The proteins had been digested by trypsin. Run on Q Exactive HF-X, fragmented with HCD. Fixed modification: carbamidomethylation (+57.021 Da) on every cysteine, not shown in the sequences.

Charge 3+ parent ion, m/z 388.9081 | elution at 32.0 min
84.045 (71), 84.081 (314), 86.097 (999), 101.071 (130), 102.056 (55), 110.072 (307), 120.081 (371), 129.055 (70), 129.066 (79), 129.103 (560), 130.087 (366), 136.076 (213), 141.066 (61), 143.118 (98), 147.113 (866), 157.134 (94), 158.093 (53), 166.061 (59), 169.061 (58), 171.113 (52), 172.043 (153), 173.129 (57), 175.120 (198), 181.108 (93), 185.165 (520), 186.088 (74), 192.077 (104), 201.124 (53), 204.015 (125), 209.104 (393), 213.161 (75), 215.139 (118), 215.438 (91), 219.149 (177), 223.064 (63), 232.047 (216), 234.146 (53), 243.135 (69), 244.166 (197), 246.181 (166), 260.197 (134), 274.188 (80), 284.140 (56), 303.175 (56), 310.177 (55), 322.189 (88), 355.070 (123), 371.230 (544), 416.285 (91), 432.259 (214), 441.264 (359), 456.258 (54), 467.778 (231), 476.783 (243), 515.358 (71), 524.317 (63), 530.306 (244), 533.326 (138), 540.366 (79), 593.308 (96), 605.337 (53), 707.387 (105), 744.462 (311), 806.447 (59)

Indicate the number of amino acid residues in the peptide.
The peptide has 11 residues.

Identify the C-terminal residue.
Lysine, i.e. K.

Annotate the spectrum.
immonium Q-NH3 84.045, immonium K-NH3 84.081, immonium L/I 86.097, immonium Q 101.071, immonium H 110.072, y1-H2O 129.103, y1-NH3 130.087, internal GL-CO 143.118, y1 147.113, internal GL 171.113, internal AH-CO 181.108, a2 185.165, internal AH 209.104, b2 213.161, y2 246.181, internal IAH 322.189, y4 416.285, y8-H2O++ 432.259, y8++ 441.264, y9-H2O++ 467.778, y9++ 476.783, y5 515.358, y10-H2O++ 524.317, y10++ 533.326, y7 744.462, b8 806.447

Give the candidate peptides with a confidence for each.
VIAHTQVGLVK
Match confidence: 0.99
Alternative assignments: n/a